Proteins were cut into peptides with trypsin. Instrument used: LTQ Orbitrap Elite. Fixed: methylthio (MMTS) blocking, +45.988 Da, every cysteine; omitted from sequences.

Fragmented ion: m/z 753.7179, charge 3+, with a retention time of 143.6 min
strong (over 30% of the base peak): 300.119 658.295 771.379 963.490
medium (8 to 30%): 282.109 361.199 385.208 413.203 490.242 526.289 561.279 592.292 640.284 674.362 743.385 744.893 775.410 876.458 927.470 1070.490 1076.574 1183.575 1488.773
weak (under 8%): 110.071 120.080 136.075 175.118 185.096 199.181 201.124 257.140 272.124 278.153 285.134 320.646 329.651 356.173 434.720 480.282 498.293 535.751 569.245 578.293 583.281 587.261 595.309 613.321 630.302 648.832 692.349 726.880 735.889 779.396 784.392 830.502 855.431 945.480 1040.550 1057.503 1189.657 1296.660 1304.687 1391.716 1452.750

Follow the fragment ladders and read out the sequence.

Precursor (3+) at m/z 753.7179: neutral mass 2258.132 Da.

The y series is read from the C-terminus and starts from water plus a proton (19.018):
y1 175.118: +156.100 = R
y2 361.199: +186.081 = W
y3 490.242: +129.043 = E
y4 561.279: +71.037 = A
y5 674.362: +113.083 = L/I
y6 775.410: +101.048 = T
y7 876.458: +101.048 = T
y8 963.490: +87.032 = S
y9 1076.574: +113.084 = L/I
y10 1189.657: +113.083 = L/I
y11 1304.687: +115.030 = D
y12 1391.716: +87.029 = S
y13 1488.773: +97.057 = P
MH+ minus the last y ion: 770.37 = a gap, not read here

b ions, from the N-terminus, starting at a proton (1.007):
b2 285.134: +284.127 = a gap that fits F + H (order open)
b3 356.173: +71.039 = A
b ion 587.261: +231.088 = a gap, not read here
b ion 658.295: +71.034 = A
b ion 771.379: +113.084 = L/I
b ion 1070.490: +299.111 = a gap, not read here
b ion 1183.575: +113.085 = L/I
b ion 1296.660: +113.085 = L/I

Together the steps give [284.127]A[231.088]ALPSDLLSTTLAEWR, with each open stretch written as its mass. I and L are not distinguished.

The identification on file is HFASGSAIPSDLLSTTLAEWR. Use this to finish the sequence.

- HF: calculated 284.127, observed 284.127
- SGS: calculated 231.086, observed 231.088
Total: 2258.133 Da calculated, 2258.132 Da from the precursor.

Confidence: 0.99
Peak labels:
771.379 b8
963.490 y8
300.119 int. PSD
658.295 b7
1070.490 b11
1076.574 y9
876.458 y7
561.279 y4
775.410 y6
413.203 int. IPSD
674.362 y5
744.893 y13++
1183.575 b12
361.199 y2
592.292 b12++
282.109 int. PSD-H2O
1488.773 y13
490.242 y3
743.385 a8
526.289 int. PSDLL
640.284 b7-H2O
285.134 b2
535.751 b11++
175.118 y1
648.832 b13++
587.261 b6
784.392 b16-H2O++
1189.657 y10
1391.716 y12
613.321 int. PSDLLS
735.889 y13-H2O++
1296.660 b13
945.480 y8-H2O
1304.687 y11
692.349 b14++
257.140 a2
569.245 b6-H2O
630.302 a7
356.173 b3
320.646 b7-H2O++
201.124 int. LS
120.080 immonium F
329.651 b7++
110.071 immonium H
434.720 b9++
583.281 b12-H2O++